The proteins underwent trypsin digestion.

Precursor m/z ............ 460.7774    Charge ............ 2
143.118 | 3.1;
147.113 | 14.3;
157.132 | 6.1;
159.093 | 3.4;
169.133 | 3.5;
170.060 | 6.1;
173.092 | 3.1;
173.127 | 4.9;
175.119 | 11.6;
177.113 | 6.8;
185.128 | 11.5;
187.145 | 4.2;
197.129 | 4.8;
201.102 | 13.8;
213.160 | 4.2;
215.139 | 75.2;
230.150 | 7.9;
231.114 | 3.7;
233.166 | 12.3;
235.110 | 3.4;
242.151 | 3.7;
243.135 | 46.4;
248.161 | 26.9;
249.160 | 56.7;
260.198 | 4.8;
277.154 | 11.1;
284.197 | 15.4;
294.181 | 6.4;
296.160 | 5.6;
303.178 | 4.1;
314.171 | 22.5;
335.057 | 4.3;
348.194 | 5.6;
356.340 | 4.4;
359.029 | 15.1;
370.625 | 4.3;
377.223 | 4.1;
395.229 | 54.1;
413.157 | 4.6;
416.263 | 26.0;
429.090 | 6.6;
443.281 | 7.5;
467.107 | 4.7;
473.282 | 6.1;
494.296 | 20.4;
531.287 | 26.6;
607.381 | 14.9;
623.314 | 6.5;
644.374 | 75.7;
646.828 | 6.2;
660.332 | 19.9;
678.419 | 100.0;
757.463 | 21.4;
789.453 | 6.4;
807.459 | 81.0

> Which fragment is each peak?
ion	m/z
y1 +K	147.113
y2 +T	248.161
y3 +F	395.229
y4 +V	494.296
y5 +L	607.381
y6 +A	678.419
y7 +E	807.459
b2 +IE	243.135
b3 +A	314.171
y2-H2O	230.150
y7-H2O	789.453
b3-H2O	296.160
a2	215.139
internal AL-CO	157.132
internal AL	185.128
internal LV	213.160
internal ALV	284.197
internal VFT	348.194

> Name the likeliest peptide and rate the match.
IEALVFTK (confidence 99%)

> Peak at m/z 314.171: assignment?
What appears at m/z 314.171 is b3, namely the first 3 residues (IEA), charge 1+.

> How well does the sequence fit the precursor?
The theoretical value, m/z 460.7762, yields a relative error of +2.6 ppm.

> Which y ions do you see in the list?
y1, y2, y3, y4, y5, y6 and y7.

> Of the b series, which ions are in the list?
b2 and b3.